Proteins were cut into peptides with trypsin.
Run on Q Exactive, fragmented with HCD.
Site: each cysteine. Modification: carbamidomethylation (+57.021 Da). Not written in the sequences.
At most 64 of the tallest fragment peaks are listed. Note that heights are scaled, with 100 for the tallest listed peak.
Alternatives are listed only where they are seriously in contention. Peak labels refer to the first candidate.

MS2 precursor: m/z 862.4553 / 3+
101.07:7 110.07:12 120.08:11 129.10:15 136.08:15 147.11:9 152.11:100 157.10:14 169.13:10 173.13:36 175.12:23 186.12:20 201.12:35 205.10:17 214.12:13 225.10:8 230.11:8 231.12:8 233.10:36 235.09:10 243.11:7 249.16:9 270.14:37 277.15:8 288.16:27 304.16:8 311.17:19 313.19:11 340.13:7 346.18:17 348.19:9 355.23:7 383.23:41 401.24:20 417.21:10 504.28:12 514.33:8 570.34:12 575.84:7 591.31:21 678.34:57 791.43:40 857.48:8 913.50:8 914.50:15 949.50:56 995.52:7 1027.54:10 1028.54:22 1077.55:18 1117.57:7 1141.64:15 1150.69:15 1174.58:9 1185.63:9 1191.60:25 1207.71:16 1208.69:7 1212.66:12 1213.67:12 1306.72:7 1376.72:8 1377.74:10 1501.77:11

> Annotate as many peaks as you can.
101.07	imm Q
173.13	a2
175.12	y1
201.12	b2
230.11	int TQ
243.11	int QN
270.14	b3-H2O
288.16	b3
304.16	y2
311.17	int NK[+68.0262]
383.23	b4-H2O
401.24	b4
504.28	y4
514.33	b5
591.31	y5
678.34	y6
791.43	y7
857.48	b8
949.50	y9
1077.55	y10
1174.58	y11-NH3
1191.60	y11
1377.74	b12-NH3
1501.77	y13

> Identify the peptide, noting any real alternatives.
SLSLITQNNINK[+68.0262]NQSALSSSIER
Conf.: 0.90
Also possible: none

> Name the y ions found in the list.
y1, y2, y4, y5, y6, y7, y9, y10, y11 and y13.

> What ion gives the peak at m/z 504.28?
m/z 504.28 is due to y4, that is, the last 4 residues (SIER), charge 1+.